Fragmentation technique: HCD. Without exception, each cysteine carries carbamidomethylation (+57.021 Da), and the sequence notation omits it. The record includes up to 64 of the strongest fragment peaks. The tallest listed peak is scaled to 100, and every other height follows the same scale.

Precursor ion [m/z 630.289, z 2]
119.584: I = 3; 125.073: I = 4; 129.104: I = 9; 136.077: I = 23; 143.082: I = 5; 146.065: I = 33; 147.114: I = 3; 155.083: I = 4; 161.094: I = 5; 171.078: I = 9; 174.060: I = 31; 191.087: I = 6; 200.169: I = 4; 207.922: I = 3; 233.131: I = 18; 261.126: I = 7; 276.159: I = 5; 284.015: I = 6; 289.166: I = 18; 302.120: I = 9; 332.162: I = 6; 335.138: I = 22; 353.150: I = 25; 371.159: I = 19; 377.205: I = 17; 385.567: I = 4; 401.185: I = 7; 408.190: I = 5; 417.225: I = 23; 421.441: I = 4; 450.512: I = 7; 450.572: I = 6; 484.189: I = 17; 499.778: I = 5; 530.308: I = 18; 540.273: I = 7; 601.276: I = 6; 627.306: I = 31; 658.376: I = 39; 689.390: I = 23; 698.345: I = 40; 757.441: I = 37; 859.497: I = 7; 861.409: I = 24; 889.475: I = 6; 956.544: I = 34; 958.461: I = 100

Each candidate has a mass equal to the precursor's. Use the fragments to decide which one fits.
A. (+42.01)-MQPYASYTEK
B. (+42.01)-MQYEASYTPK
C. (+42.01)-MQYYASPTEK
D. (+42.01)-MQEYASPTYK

Candidate A, (+42.01)-MQPYASYTEK. b and y ions matched in the spectrum: 10 for A, 4 for B, 6 for C and 4 for D.

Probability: 0.99
Ion assignments: 147.114 (y1) | 276.159 (y2) | 377.205 (y3) | 540.273 (y4) | 627.306 (y5) | 698.345 (y6) | 861.409 (y7) | 958.461 (y8) | 174.060 (b1) | 302.120 (b2) | 129.104 (y1-H2O) | 146.065 (a1) | 233.131 (int PY-CO) | 261.126 (int PY) | 332.162 (int PYA) | 136.077 (immonium Y)